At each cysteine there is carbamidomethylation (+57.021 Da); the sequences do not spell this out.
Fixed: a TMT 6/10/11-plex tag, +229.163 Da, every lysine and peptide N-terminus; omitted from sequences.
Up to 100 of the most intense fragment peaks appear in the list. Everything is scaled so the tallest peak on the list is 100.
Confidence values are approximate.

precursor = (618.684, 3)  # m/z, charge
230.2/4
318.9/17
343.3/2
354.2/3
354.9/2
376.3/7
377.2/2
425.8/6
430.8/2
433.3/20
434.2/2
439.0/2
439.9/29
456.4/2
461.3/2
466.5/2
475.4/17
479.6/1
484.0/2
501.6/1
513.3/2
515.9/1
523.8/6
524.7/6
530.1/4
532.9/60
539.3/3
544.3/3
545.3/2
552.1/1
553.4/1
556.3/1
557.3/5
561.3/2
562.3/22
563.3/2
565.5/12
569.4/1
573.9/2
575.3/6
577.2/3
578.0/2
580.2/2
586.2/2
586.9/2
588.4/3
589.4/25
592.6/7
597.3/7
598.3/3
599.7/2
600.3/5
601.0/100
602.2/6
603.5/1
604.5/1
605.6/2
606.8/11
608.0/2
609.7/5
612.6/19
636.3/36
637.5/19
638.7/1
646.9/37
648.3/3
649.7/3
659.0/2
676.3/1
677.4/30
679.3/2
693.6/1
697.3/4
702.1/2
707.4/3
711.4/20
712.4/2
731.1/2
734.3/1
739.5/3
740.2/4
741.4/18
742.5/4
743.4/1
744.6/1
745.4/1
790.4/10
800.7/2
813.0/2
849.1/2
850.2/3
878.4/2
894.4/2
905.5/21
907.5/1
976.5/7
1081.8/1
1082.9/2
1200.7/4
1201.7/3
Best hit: LLGLDHADLDEGK - 99%
Modified residues: only the fixed ones; Monoisotopic mass: 1853.0300 Da; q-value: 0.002; Protein match: ornithine carbamoyltransferase (PAPYR_676, M4QW99); Termini: one end was not made by the enzyme; Stretches of unproven order: L1-D5
Peak labels: 376.3 is y1, 433.3 is y2, 562.3 is y3, 677.4 is y4, 790.4 is y5, 905.5 is y6, 976.5 is y7, 557.3 is y8++, 741.4 is b5, 878.4 is b6, 439.9 is b6++, 475.4 is b7++, 532.9 is b8++, 589.4 is b9++, 646.9 is b10++, 711.4 is b11++, 544.3 is y3-H2O, 430.8 is b6-H2O++, 523.8 is b8-H2O++, 612.6 is prec-H2O+++, 377.2 is y1 isotope, 434.2 is y2 isotope, 563.3 is y3 isotope, 742.5 is b5 isotope

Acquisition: Species of origin: Paratrimastix pyriformis. Cleavage enzyme: trypsin. Spectra were acquired by CID fragmentation; the instrument was Orbitrap Fusion. Low-resolution MS/MS; allow 0.5 m/z on fragment masses.